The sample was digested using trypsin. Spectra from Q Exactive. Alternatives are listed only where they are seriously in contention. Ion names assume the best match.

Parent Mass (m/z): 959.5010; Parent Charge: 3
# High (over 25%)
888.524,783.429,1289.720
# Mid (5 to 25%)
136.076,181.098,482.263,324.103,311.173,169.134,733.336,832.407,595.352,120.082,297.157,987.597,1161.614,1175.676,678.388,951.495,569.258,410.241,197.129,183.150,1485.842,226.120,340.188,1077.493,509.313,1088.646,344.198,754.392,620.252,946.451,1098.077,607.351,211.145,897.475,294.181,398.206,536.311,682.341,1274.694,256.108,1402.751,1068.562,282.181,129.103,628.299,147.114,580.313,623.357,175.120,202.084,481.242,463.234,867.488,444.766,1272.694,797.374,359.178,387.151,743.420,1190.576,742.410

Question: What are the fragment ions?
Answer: y1 = 147.114 | y2 = 294.181 | y4 = 536.311 | y5 = 607.351 | y6 = 678.388 | y8 = 888.524 | y8++ = 444.766 | y9 = 987.597 | y10 = 1088.646 | y11 = 1175.676 | y12 = 1289.720 | y14 = 1485.842 | y14++ = 743.420 | b2 = 324.103 | b5 = 620.252 | b6 = 733.336 | b7 = 832.407 | b8 = 946.451 | b9 = 1077.493 | b10 = 1190.576 | y1-H2O = 129.103 | y12-NH3 = 1272.694 | internal-PV-CO = 169.134 | internal-PI-CO = 183.150 | internal-PV = 197.129 | internal-SN = 202.084 | internal-PI = 211.145 | internal-PQ = 226.120 | internal-PIA = 282.181 | internal-PQA = 297.157 | internal-NPV = 311.173 | internal-NMI = 359.178 | internal-SNPV = 398.206 | internal-PQAL = 410.241 | internal-PIAAE = 482.263 | internal-PQALV = 509.313 | internal-PIAAEI = 595.352 | internal-PQALVN = 623.357 | imm. F = 120.082 | imm. Y = 136.076

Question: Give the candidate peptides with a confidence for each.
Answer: YC[Carbamidomethyl]PQALVNMISNPVNSTVPIAAEIFK
Probability correct: 99%

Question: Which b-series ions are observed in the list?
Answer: b2, b5, b6, b7, b8, b9 and b10.

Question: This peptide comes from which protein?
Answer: Malate dehydrogenase 2, mitochondrial (At3g15020, Q9LKA3), residues 136 to 161; it is shared, with other genes numbering 3.

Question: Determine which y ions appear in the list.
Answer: y1, y2, y4, y5, y6, y8, y9, y10, y11, y12 and y14.